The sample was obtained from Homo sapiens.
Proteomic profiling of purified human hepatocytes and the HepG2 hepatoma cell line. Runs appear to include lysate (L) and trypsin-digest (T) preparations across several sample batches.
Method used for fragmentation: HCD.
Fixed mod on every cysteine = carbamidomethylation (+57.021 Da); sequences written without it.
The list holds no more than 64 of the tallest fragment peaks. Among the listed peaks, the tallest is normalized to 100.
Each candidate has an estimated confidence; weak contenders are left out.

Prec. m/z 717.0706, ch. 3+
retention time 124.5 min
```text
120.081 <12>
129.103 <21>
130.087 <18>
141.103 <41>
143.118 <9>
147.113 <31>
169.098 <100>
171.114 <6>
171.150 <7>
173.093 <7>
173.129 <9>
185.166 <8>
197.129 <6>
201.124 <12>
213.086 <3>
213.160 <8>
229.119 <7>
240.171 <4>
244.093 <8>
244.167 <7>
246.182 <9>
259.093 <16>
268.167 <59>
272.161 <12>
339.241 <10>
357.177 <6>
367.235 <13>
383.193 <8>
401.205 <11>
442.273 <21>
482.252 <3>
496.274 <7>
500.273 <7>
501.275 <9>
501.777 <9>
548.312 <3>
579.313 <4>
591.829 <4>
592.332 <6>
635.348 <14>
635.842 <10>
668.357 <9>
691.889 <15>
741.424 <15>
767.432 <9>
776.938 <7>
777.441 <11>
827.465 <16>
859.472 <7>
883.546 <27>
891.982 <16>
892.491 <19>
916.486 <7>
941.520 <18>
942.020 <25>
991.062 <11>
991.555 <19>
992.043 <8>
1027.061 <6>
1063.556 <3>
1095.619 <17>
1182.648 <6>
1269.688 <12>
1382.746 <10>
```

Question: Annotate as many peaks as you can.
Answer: 169.098 is b2; 268.167 is b3; 141.103 is a2; 147.113 is y1; 883.546 is y8; 942.020 is y18^2 isotope; 442.273 is y8^2; 129.103 is y1-H2O; 892.491 is y17^2 isotope; 991.555 is y19^2 isotope; 941.520 is y18^2; 130.087 is y1-NH3; 1095.619 is y10; 891.982 is y17^2; 827.465 is y16^2; 691.889 is y13^2; 741.424 is y14^2; 635.348 is y12^2; 367.235 is b4; 1269.688 is y12; 201.124 is IS internal; 272.161 is TAV internal; 401.205 is VETA internal; 777.441 is y15^2 isotope; 991.062 is y19^2; 339.241 is a4; 246.182 is y2; 668.357 is b7; 173.129 is y3^2; 767.432 is b8; 143.118 is AV-CO internal; 185.166 is VI-CO internal; 213.160 is VI internal; 229.119 is VE internal; 496.274 is b5; 776.938 is y15^2; 173.093 is TA internal; 197.129 is PV internal; 1182.648 is y11; 171.114 is AV internal; 240.171 is a3; 579.313 is b6-H2O; 591.829 is y11^2; 548.312 is y10^2; 213.086 is PD internal

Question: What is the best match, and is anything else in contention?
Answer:
#1 PAVVETAVISSPDPVRGEVVK - 0.99

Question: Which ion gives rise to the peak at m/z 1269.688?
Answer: m/z 1269.688 is labelled y12, which refers to the last 12 residues (SSPDPVRGEVVK), charge 1+.

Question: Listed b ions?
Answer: b2, b3, b4, b5, b7 and b8.